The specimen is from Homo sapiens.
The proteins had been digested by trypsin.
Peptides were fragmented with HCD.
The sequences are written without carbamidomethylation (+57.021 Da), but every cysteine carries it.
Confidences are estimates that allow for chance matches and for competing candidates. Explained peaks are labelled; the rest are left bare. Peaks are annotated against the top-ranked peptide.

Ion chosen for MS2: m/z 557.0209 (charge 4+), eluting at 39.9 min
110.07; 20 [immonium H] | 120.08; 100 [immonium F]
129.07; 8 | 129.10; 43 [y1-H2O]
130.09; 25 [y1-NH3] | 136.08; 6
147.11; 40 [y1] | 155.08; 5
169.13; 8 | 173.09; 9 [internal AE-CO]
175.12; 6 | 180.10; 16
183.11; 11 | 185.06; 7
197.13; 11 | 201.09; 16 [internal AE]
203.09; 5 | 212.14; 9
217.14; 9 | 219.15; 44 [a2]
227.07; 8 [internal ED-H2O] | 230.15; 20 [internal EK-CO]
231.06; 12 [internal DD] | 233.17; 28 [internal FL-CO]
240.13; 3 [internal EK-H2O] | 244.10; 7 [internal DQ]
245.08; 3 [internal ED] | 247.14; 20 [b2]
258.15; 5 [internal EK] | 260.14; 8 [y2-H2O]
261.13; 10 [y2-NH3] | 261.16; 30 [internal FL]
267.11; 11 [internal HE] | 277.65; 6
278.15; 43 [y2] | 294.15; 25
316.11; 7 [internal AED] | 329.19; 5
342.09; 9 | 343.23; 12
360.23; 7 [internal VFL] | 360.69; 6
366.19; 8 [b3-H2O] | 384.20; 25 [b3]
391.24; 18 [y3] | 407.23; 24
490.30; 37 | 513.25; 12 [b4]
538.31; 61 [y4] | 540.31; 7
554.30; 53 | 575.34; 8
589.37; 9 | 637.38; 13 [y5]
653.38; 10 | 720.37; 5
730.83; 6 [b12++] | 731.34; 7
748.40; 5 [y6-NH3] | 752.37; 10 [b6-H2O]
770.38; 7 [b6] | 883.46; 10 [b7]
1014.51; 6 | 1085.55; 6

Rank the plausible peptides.
FVHEKEIM[+15.9949]AEDDQVFLMK, probability 0.95 or FVHEKEIMAEDDQVFLM[+15.9949]K, probability 0.05
Positional isomers that this scan does not fully resolve.

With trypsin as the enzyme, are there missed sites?
Uncut after K5; total 1.